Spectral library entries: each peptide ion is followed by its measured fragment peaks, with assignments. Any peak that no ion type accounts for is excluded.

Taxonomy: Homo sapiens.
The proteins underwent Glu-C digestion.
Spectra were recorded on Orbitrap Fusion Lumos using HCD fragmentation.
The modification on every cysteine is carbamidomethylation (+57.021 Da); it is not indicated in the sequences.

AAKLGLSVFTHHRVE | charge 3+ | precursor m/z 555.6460
(102.06;922) Imm-E
(110.07;2546) Imm-H
(115.09;1533) a(2)
(120.08;4986) Imm-F
(130.05;1099) y(1)-H2O
(143.08;1098) b(2)
(148.06;3060) y(1)
(271.18;511) b(3)
(339.18;813) y(5)²⁺
(366.25;1146) b(4)-H2O
(367.23;502) b(4)-NH3
(384.26;2535) b(4)
(389.70;520) y(6)²⁺
(403.23;1637) y(3)
(463.24;1122) y(7)²⁺
(508.29;3453) y(13)³⁺
(512.77;524) y(8)²⁺
(531.97;856) y(14)³⁺
(540.29;3658) y(4)
(612.83;1252) y(10)²⁺
(632.34;1002) y(11)-H2O²⁺
(641.34;10000) y(11)²⁺
(641.39;575) b(7)
(677.35;3057) y(5)
(688.88;767) y(12)-H2O²⁺
(697.88;8608) y(12)²⁺
(740.47;569) b(8)
(761.93;2647) y(13)²⁺
(778.39;2748) y(6)
(925.46;2965) y(7)
(1024.53;532) y(8)
(1111.56;1058) y(9)
Certainty: secure, 99%

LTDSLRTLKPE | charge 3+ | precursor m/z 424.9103
(102.06;375) Imm-E
(130.05;1823) y(1)-H2O
(148.06;597) y(1)
(173.13;164) internal SL-CO
(187.14;1144) a(2)
(189.09;167) internal TD-CO
(197.13;112) b(2)-H2O
(201.12;157) internal SL
(215.14;430) b(2)
(217.08;302) internal TD
(226.16;394) internal KP
(227.10;204) y(2)-H2O
(242.19;400) internal LK
(245.11;10000) y(2)
(304.11;110) internal TDS
(373.21;374) y(3)
(472.28;984) y(8)²⁺
(499.33;168) internal RTLK
(520.79;101) y(9)-H2O²⁺
(521.29;117) y(9)-NH3²⁺
(529.80;1567) y(9)²⁺
(571.31;179) y(10)-H2O²⁺
(571.81;215) y(10)-NH3²⁺
(580.32;2649) y(10)²⁺
(658.39;153) a(6)
(686.38;296) b(6)
(759.44;287) a(7)
(769.42;118) b(7)-H2O
(787.43;605) b(7)
(943.55;227) y(8)
Certainty: probable, 95%